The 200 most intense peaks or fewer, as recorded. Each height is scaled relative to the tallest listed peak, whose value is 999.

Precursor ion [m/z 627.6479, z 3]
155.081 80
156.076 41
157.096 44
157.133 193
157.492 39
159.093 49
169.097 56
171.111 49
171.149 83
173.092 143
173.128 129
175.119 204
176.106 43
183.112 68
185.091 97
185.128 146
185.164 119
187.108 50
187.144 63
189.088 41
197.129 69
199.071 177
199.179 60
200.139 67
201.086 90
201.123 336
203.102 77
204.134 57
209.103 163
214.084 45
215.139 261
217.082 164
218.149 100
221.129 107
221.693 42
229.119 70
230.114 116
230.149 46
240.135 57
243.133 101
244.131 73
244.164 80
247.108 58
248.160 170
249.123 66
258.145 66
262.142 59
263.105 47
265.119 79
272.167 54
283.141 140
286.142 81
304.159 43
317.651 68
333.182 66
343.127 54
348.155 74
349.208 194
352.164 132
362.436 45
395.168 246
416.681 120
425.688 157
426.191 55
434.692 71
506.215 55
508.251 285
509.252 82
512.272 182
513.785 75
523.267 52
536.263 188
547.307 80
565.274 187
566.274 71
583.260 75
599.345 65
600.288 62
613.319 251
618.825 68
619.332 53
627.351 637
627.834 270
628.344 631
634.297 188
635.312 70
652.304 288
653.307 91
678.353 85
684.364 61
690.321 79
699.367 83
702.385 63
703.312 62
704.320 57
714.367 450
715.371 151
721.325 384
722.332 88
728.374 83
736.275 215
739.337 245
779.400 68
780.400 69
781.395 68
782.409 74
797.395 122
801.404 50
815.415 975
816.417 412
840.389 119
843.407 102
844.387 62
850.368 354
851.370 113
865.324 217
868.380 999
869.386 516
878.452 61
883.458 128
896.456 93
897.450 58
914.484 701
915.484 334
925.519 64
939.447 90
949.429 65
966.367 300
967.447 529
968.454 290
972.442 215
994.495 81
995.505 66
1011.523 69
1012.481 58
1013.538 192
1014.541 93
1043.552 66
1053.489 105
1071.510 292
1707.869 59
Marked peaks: no assignments
Best match: none found
Measured neutral mass: 1879.922 Da

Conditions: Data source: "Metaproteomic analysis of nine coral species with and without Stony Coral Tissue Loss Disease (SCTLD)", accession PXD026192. The sample: organism: Dichocoenia stokesii; material: coral nubbin (tissue with skeleton). Cleavage enzyme: trypsin. Instrument of acquisition: Orbitrap Fusion Lumos.